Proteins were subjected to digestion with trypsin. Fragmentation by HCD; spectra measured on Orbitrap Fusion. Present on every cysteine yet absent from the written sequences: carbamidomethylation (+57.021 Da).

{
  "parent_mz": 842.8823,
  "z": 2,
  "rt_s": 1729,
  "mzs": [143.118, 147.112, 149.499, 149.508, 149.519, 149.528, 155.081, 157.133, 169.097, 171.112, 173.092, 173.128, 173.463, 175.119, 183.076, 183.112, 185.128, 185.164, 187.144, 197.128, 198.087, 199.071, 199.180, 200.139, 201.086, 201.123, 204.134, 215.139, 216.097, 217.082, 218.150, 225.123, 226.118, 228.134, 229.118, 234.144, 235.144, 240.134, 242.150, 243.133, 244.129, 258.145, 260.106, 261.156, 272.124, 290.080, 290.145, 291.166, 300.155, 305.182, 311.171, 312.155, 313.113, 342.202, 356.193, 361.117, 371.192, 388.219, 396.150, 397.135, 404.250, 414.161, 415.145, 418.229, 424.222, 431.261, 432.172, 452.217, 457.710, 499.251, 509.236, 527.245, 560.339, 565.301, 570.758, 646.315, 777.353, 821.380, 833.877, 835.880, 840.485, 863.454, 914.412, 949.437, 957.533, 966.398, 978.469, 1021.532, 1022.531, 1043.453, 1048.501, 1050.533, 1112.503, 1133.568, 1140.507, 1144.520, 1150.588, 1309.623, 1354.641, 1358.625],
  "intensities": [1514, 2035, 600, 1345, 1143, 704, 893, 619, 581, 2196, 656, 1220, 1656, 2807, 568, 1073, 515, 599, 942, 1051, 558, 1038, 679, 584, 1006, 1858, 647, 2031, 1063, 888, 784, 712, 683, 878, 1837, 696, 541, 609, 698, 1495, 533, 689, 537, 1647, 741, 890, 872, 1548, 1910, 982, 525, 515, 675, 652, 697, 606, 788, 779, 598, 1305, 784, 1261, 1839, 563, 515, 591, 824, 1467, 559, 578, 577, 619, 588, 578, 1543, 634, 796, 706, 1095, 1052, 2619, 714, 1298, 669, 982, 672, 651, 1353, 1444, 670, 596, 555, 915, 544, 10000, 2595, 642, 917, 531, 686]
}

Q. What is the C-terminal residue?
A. That is arginine (R).

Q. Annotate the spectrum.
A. {"y1": 175.119, "y2": 290.145, "y5": 646.315, "y6": 777.353, "y7": 914.412, "y7++": 457.710, "y8": 1043.453, "y9": 1140.507, "y9++": 570.758, "y11": 1354.641, "b2": 216.097, "b4": 432.172, "b2-H2O": 198.087, "b2-NH3": 199.071, "b3-H2O": 313.113, "b4-H2O": 414.161, "b4-NH3": 415.145, "b5-H2O": 527.245, "precursor-H2O++": 833.877}

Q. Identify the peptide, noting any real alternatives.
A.
- QSDTLPEHMNLEDR, probability 99%

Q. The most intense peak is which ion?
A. The signal at m/z 1140.507 corresponds to y9, namely the last 9 residues (PEHMNLEDR), charge 1+.